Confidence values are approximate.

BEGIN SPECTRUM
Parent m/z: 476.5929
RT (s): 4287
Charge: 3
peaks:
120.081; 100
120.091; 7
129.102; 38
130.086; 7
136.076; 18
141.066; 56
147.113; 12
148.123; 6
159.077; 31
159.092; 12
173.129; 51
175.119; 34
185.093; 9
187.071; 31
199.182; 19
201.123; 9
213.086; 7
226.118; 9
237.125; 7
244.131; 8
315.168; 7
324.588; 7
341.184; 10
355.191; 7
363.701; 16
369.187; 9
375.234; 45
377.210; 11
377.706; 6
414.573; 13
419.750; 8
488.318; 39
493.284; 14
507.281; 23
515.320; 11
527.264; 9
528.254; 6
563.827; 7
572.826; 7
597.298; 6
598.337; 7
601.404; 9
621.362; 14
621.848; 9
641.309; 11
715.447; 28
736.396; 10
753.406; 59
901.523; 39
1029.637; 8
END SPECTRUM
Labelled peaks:
159.08  a2
159.09  imm W
175.12  y1
187.07  b2
341.18  int. PDK
375.23  y3
414.57  y10^3+
488.32  y4
515.32  y8^2+
527.26  b9^2+
563.83  y9-H2O^2+
572.83  y9^2+
601.40  y5
715.45  y6
901.52  y7
Sequences that fit:
- ADPDKWNIISLR, confident, 99%
Chemical formula: C64H102N18O19
Calculated monoisotopic mass: 1426.7569 Da
Precursor neutral mass: 1426.757 Da
Stretches of unproven order: A1-D2, S10-L11

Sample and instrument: Digest: trypsin. Note that the instrument was Q Exactive HF.